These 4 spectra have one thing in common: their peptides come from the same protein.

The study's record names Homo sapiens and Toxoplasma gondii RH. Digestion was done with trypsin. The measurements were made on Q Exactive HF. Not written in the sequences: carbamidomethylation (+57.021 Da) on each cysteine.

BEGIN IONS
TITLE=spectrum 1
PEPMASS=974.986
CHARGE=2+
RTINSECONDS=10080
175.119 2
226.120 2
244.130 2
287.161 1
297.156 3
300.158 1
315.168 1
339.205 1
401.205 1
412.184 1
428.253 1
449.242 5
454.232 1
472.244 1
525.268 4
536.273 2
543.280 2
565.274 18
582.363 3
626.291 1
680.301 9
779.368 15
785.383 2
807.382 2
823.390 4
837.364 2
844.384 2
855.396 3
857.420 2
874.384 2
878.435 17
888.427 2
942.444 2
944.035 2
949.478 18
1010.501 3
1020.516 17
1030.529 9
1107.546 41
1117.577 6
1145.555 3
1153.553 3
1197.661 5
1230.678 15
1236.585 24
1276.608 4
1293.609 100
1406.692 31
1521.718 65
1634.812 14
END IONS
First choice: AATALDLGESAAVVDFNER
Assignment confidence: 99%
Peak annotations:
1293.609: y12
1521.718: y14
1107.546: y10
1406.692: y13
1236.585: y11
565.274: y4
949.478: y8
878.435: y7
1020.516: y9
779.368: y6
1634.812: y15
680.301: y5
525.268: b6-H2O
297.156: b4-H2O
226.120: b3-H2O
543.280: b6
244.130: b3
175.119: y1
315.168: b4
300.158: internal ALD
428.253: b5
401.205: internal TALD

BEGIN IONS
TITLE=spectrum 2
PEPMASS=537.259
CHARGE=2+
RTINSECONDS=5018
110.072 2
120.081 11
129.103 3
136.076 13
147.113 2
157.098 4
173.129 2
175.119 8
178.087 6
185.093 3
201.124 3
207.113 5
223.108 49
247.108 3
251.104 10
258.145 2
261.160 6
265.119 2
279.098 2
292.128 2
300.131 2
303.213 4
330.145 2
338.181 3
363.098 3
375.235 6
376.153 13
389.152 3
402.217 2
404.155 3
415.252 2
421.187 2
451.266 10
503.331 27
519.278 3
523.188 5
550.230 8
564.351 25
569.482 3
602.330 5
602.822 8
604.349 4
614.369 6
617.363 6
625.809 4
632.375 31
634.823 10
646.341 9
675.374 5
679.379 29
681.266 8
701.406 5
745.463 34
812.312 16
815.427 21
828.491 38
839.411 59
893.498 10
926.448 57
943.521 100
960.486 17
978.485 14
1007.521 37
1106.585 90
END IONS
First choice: FSCDILYR
Assignment confidence: 99%
Peak annotations:
839.411: y6
926.448: y7
679.379: y5
564.351: y4
136.076: imm. Y
120.081: imm. F
451.266: y3
175.119: y1
207.113: a2
363.098: internal SCD
338.181: y2
389.152: internal CDI

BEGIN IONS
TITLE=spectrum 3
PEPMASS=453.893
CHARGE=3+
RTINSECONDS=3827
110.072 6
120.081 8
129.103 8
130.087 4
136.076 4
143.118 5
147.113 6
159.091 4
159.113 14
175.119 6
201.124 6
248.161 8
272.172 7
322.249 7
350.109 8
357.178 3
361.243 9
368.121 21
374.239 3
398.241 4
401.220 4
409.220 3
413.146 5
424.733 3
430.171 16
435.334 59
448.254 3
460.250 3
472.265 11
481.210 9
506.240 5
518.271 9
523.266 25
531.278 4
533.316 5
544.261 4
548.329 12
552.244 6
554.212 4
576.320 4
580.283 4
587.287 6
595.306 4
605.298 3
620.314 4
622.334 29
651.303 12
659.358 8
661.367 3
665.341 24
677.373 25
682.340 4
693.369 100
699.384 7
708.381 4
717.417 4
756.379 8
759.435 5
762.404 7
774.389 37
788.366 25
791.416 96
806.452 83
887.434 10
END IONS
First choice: SVDDHLAVNSFR
Assignment confidence: 99%
Peak annotations:
693.369: y6
806.452: y7
622.334: y5
523.266: y4
368.121: internal DDH
159.113: a2
472.265: y8++
120.081: imm. F
587.287: y10++
175.119: y1
110.072: imm. H
506.240: y4-NH3
398.241: internal LAVN
409.220: y3
605.298: y5-NH3

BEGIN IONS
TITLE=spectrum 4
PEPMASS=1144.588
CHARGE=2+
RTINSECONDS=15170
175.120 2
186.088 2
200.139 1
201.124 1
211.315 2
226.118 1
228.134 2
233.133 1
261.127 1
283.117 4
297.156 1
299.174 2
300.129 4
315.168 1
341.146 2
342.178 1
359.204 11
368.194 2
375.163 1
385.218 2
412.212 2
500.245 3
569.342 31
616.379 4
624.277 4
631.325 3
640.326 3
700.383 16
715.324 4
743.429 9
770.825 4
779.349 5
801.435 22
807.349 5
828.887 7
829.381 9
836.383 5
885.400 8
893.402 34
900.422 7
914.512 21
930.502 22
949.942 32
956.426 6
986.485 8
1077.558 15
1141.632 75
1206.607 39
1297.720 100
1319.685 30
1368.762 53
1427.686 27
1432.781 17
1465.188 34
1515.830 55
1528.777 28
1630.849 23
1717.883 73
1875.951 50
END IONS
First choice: GQNLSASDFAGVNILTMPIPSR
Assignment confidence: 99%
Peak annotations:
1297.720: y12
1141.632: y10
1717.883: y16
1515.830: y14
1368.762: y13
1875.951: y18
569.342: y5
1630.849: y15
801.435: y7
914.512: y8
700.383: y6
359.204: y3
300.129: b3
500.245: b5
186.088: b2
175.120: y1
228.134: internal NL
342.178: y3-NH3
200.139: internal NL-CO
315.168: internal NLS
297.156: internal NLS-H2O
201.124: internal LS

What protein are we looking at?
Cytoadherence-linked asexual protein (BN1205_013470, B6KQU6, Toxoplasma gondii).

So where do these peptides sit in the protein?
FSCDILYR (467-474), AATALDLGESAAVVDFNER (475-493), GQNLSASDFAGVNILTMPIPSR (912-933), SVDDHLAVNSFR (1169-1180).

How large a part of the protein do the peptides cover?
Coverage: 61 of 1490 residues, 4%.